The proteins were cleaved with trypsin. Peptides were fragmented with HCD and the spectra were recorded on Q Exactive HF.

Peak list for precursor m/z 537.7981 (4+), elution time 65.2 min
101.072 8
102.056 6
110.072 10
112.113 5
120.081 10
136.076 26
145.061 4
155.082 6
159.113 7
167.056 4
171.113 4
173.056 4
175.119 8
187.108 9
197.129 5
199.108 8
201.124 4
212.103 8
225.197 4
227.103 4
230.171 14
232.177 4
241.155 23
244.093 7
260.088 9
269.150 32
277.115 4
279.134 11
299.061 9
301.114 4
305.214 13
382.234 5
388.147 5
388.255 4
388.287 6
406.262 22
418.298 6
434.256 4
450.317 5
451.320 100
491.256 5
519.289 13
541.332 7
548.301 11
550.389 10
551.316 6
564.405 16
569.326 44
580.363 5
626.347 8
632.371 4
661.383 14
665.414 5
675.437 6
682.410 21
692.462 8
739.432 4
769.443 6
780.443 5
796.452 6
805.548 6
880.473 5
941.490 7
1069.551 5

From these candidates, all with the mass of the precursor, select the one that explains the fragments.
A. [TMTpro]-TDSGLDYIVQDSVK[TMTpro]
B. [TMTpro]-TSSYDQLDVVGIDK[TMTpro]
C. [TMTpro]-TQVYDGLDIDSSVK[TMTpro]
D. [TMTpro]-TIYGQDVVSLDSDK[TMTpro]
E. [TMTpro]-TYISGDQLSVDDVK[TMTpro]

E

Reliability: 0.99
Labelled peaks:
mz,ion
451.32,y1
550.39,y2
665.41,y3
780.44,y4
406.26,b1
569.33,b2
682.41,b3
769.44,b4
941.49,b6
1069.55,b7
551.32,b2-H2O
541.33,a2
145.06,int. SG
159.11,int. SV-CO
173.06,int. GD
187.11,int. SV
201.12,int. IS
244.09,int. DQ
260.09,int. SGD
301.11,int. GDQ
388.15,int. SGDQ
101.07,immonium Q
136.08,immonium Y
305.21,whole tag